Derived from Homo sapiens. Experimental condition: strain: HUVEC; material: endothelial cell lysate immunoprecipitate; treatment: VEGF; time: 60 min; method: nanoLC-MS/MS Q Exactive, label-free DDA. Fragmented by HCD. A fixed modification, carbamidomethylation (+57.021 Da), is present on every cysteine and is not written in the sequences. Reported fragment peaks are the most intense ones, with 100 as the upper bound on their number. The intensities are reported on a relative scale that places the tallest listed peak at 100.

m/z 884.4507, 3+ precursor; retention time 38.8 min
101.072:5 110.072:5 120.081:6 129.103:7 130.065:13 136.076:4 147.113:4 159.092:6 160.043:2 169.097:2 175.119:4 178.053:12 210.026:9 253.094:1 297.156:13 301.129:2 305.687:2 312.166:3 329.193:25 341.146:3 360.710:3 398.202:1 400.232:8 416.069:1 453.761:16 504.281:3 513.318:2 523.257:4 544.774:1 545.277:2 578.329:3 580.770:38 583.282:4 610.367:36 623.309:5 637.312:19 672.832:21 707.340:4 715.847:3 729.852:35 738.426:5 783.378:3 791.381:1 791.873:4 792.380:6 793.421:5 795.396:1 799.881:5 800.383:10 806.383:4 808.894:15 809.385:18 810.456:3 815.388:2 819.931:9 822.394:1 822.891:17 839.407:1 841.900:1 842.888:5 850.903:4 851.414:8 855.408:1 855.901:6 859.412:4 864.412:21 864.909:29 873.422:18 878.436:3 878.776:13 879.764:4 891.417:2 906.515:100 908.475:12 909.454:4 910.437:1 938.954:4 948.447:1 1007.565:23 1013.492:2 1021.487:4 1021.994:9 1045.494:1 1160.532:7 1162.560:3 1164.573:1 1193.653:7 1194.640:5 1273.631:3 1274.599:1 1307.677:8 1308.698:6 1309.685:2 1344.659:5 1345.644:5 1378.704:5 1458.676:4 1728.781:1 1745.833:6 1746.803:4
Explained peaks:
  175.12 y1+
  329.19 y3+
  400.23 y4+
  513.32 y5+
  610.37 y6+
  305.69 y6++
  738.43 y7+
  906.52 y9+
  453.76 y9++
  1007.57 y10+
  504.28 y10++
  1193.65 y11+
  1307.68 y12+
  583.28 b5+
  793.42 b7+
  1045.49 b9+
  523.26 b9++
  1160.53 b10+
  580.77 b10++
  1273.63 b11+
  637.31 b11++
  1344.66 b12+
  672.83 b12++
  729.85 b13++
  822.89 b14++
  1745.83 b15+
  873.42 b15++
  1021.49 b18++
  312.17 y3-NH3+
  891.42 b8-NH3+
  1728.78 b15-NH3+
  864.41 b15-H2O++
  864.91 b15-NH3++
  948.45 b17-H2O++
  878.44 precursor-H2O+++
  878.78 precursor-NH3+++
  169.10 internal PA
  253.09 internal DH
  297.16 internal PAQ
  301.13 internal NW
  398.20 internal TPAQ
  578.33 internal PAQPLA
  101.07 Imm-Q
  110.07 Imm-H
  159.09 Imm-W
  1021.99 b18++ M+1
ID: [Gln->pyro-Glu]-QEVSRPIDHDLANWTPAQPLAPGR (prob. 99%)
PTMs: cyclisation to pyroglutamate on the N-terminus
Molecular formula: C117H179N35O36
Calculated monoisotopic mass: 2650.3252 Da
Precursor error: +1.9 ppm
Bonds covered: 15 of 23
Protein's organism: Homo sapiens
Residues the ladder does not order: Q1-R5, P6-I7, D8-H9, P16-A17, P22-G23